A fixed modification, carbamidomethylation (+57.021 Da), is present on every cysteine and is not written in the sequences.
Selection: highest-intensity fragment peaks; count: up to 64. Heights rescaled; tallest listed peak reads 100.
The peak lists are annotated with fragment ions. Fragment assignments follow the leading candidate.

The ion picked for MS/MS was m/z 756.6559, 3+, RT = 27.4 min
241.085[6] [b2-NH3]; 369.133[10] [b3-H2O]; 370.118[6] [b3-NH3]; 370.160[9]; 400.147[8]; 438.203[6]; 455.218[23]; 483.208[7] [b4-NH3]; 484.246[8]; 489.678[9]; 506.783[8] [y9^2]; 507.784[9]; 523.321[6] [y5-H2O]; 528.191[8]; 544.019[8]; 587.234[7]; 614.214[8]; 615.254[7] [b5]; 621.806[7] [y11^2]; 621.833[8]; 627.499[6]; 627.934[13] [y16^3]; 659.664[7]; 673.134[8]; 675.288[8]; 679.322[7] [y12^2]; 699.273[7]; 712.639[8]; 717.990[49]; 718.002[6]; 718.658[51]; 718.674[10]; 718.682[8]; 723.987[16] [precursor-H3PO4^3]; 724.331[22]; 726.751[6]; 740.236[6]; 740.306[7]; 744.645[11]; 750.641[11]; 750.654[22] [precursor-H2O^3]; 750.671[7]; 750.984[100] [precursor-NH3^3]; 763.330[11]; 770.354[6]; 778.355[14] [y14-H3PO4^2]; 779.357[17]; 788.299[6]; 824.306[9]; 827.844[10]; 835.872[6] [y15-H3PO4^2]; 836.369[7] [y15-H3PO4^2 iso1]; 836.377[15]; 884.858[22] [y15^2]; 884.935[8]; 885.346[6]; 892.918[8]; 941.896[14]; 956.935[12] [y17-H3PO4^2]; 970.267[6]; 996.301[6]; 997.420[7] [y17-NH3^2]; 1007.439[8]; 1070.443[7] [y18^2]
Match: QEEIDES[Phospho]DDDLDDKPSPIK (0.85); or none of these (0.15)
Calculated mass: 2266.9366 Da; Precursor mass error: +4.1 ppm; Bonds covered: 7 of 18; Protein match: Arf-GAP with SH3 domain, ANK repeat and PH domain-containing protein 1 (ASAP1, Q9ULH1); Organism: Homo sapiens; Order not fixed by the main ion series: E6-S7, L11-K19

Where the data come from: Organism of origin: Homo sapiens. The sample: strain: HEK293T; material: cell lysate; extract: TiO2 phosphopeptide enrichment. The digesting enzyme was trypsin.